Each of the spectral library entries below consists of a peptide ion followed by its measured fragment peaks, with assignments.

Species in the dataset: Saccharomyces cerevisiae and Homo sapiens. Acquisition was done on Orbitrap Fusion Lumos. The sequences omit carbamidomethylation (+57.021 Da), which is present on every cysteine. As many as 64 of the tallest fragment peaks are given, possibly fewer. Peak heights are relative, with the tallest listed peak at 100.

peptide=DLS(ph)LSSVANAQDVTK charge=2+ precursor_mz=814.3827
(136.06 6)  (147.11 10)(y1)  (152.06 10)  (155.12 8)
(175.12 5)  (183.11 5)  (200.14 5)  (201.09 9)
(201.12 21)(a2)  (212.10 5)  (229.12 11)(b2)  (240.10 21)
(248.16 14)(y2)  (258.11 9)  (258.14 8)(internal SVA)  (270.14 6)
(272.12 6)  (275.17 5)  (280.17 8)  (298.14 51)(b3-H3PO4)
(311.13 11)  (313.13 5)  (343.16 6)(internal QDV)  (383.23 35)
(386.20 6)  (396.12 10)(b3)  (411.22 29)(b4-H3PO4)  (415.22 7)
(438.23 7)  (462.26 12)(y4)  (480.24 6)  (498.26 17)(b5-H3PO4)
(560.30 9)  (567.28 7)  (579.31 6)  (590.31 11)(y5)
(642.83 5)  (647.24 5)  (651.34 34)(y13-H3PO4^2)  (661.35 17)(y6)
(666.34 18)  (675.33 14)  (684.36 7)(b7-H3PO4)  (746.37 23)
(757.38 7)(y7-H2O)  (765.39 11)(p-H3PO4^2)  (775.39 31)(y7)  (781.38 6)
(782.09 6)  (846.43 100)(y8)  (857.40 6)  (893.47 5)
(902.48 9)  (924.46 7)  (945.50 29)(y9)  (951.47 8)
(973.49 6)  (980.99 6)  (1032.53 55)(y10)  (1083.54 6)
(1101.54 5)(y11-H2O)  (1119.56 94)(y11)  (1232.64 10)(y12)  (1301.67 5)(y13-H3PO4)
Assignment confidence: 99%

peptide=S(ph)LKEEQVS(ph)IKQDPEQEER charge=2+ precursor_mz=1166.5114
(166.07 6)  (170.34 3)  (170.46 3)  (171.86 3)
(174.04 5)  (175.12 4)(y1)  (178.27 10)  (186.08 4)
(205.15 4)  (225.45 4)  (227.07 4)  (236.97 4)
(250.09 5)  (296.64 4)  (304.16 5)(y2)  (306.05 4)
(312.05 20)  (330.06 14)  (398.26 5)  (426.50 4)
(533.29 4)  (670.28 4)  (740.85 4)  (787.36 44)(y6)
(796.41 6)(b7-H3PO4)  (902.38 6)(y7)  (977.47 8)(y16-H3PO4^2)  (1030.44 6)(y8)
(1048.51 4)  (1059.53 9)  (1060.02 13)  (1068.53 100)
(1077.53 11)  (1109.01 13)  (1117.52 64)(p-H3PO4^2)  (1130.36 5)
(1158.54 6)(y9)  (1271.62 6)(y10)  (1349.71 8)  (1367.71 7)
(1447.67 9)(b12-H3PO4)  (1647.69 6)
Assignment confidence: 99%